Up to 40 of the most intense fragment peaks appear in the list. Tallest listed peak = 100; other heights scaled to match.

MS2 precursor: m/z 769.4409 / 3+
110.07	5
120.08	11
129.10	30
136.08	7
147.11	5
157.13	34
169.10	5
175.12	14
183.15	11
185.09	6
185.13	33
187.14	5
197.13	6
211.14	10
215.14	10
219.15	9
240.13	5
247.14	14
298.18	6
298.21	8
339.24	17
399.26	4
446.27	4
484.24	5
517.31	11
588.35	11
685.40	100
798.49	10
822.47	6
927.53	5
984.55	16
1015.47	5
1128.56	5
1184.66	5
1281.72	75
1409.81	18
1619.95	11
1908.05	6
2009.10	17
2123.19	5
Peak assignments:
mz,ion
175.12,y1
446.27,y4
517.31,y5
588.35,y6
685.40,y7
798.49,y8
927.53,y9
984.55,y10
1184.66,y12
1281.72,y13
1409.81,y14
1619.95,y16
1908.05,y19
2009.10,y20
185.13,b2
298.21,b3
399.26,b4
157.13,a2
169.10,int(PA)
183.15,int(PI-CO)
185.09,int(SP)
187.14,int(IT-CO)
197.13,int(IT-H2O)
211.14,int(PI)
215.14,int(IT)
240.13,int(PAA)
298.18,int(SPI)
339.24,int(PIK)
484.24,int(PSLGE)
Leading candidate: AIITNSSPIKPSLGELPAALSAR
Est. probability: 99%
Mods: none
Chemical formula: C102H176N28O32
Precursor mass error: +0.1 ppm
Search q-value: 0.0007
Residues the ladder does not order: A1-I2, N5-S7, P8-I9, S12-L13, L20-A22

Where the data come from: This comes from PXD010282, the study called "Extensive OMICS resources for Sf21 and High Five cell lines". Species in the dataset: Spodoptera frugiperda and Trichoplusia ni. Experimental condition: strain: Sf21; material: cells; extract: tryptic peptides, high pH reversed-phase prefractionated; method: MaxQuant Andromeda peak list, HCD FTMS. Digested with trypsin. Fragment m/z values are singly charged equivalents where a charge could be assigned, and as recorded otherwise.